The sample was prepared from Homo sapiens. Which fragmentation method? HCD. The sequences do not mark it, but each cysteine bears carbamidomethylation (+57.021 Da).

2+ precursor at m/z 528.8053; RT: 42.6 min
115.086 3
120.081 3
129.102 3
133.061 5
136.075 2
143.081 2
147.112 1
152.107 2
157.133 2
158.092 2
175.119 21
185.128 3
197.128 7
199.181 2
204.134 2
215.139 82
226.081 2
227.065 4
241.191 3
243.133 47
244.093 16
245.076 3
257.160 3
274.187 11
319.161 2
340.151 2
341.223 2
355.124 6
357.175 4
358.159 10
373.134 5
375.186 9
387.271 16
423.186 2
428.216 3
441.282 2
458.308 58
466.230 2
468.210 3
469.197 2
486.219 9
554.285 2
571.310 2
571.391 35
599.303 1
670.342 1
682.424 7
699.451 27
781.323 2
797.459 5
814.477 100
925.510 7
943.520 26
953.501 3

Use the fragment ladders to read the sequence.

The precursor ion at m/z 528.8053 carries charge 2+, so its neutral mass is 1055.596 Da.

y series (read from the C-terminus; start 19.018, water plus a proton):
y1 175.119: +156.101 = R
y2 274.187: +99.068 = V
y3 387.271: +113.084 = L/I
y4 458.308: +71.037 = A
y5 571.391: +113.083 = L/I
y6 699.451: +128.060 = Q
y7 814.477: +115.026 = D
y8 943.520: +129.043 = E
Last y ion to whole peptide (MH+): 113.08 = L/I

Beginning at a proton (1.007), read the b ions from the N-terminus:
b2 243.133: +242.126 = maybe E + L/I, or K + N; order not shown
b3 358.159: +115.026 = D
b4 486.219: +128.060 = Q
b5 599.303: +113.084 = L/I
b6 670.342: +71.039 = A
Delta mass, final b ion to full peptide (MH+ minus water): 368.25 = a gap that this step does not resolve

The peptide LEDQIALVR is the match, with a theoretical mass of 1055.598 Da. The steps do not tell L from I, so the letters chosen there are not shown by the ladders.

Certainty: 99%
Assignments: 175.119: y1, 274.187: y2, 387.271: y3, 458.308: y4, 571.391: y5, 699.451: y6, 814.477: y7, 943.520: y8, 243.133: b2, 358.159: b3, 486.219: b4, 599.303: b5, 670.342: b6, 158.092: y1-NH3, 257.160: y2-NH3, 441.282: y4-NH3, 682.424: y6-NH3, 797.459: y7-NH3, 925.510: y8-H2O, 340.151: b3-H2O, 468.210: b4-H2O, 469.197: b4-NH3, 215.139: a2, 571.310: a5, 157.133: int IA-CO, 185.128: int IA, 227.065: int ED-H2O, 244.093: int DQ, 245.076: int ED, 355.124: int EDQ-H2O, 357.175: int DQI, 373.134: int EDQ, 428.216: int DQIA